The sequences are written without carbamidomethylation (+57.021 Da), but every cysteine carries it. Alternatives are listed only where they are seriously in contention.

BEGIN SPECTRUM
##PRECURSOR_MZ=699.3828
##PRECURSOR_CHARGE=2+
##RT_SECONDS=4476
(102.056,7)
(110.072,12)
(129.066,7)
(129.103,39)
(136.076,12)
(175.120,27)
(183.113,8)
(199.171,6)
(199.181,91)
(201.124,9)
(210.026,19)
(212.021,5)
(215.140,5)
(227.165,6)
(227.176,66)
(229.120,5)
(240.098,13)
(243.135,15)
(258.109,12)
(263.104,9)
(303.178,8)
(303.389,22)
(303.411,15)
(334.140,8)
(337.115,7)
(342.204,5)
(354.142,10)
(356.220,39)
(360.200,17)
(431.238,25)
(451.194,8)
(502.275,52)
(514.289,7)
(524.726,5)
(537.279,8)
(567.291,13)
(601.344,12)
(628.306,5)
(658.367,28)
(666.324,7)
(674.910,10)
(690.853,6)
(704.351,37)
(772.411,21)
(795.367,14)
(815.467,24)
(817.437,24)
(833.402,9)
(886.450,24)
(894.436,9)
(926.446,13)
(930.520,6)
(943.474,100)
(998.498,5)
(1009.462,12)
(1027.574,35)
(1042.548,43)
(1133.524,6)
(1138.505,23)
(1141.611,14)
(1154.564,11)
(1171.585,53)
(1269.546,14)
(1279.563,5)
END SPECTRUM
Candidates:
  LIEVGNNGVAAGGRA - 99%
PTMs: none
Formula: C58H100N20O20
Theoretical neutral mass: 1396.7423 Da
Matched intensity: 55%
Bond coverage: 11 of 14
Neutral mass: 1396.751 Da
Specificity: one end was not made by the enzyme
Stretches of unproven order: G13-A15
Explained peaks:
m/z 102.056: Imm-E
m/z 129.066: int AG
m/z 199.181: a2
m/z 201.124: int EV-CO
m/z 215.140: int IE-CO
m/z 227.176: b2
m/z 229.120: int EV
m/z 243.135: int IE
m/z 303.178: y3
m/z 342.204: int IEV
m/z 356.220: b3
m/z 360.200: y4
m/z 431.238: y5
m/z 502.275: y6
m/z 601.344: y7
m/z 658.367: y8
m/z 772.411: y9
m/z 886.450: y10
m/z 926.446: y11-NH3
m/z 943.474: y11
m/z 1042.548: y12
m/z 1154.564: y13-NH3
m/z 1171.585: y13

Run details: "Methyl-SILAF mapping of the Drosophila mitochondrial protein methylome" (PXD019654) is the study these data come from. organism=Drosophila melanogaster. Protease: trypsin. These are HCD spectra.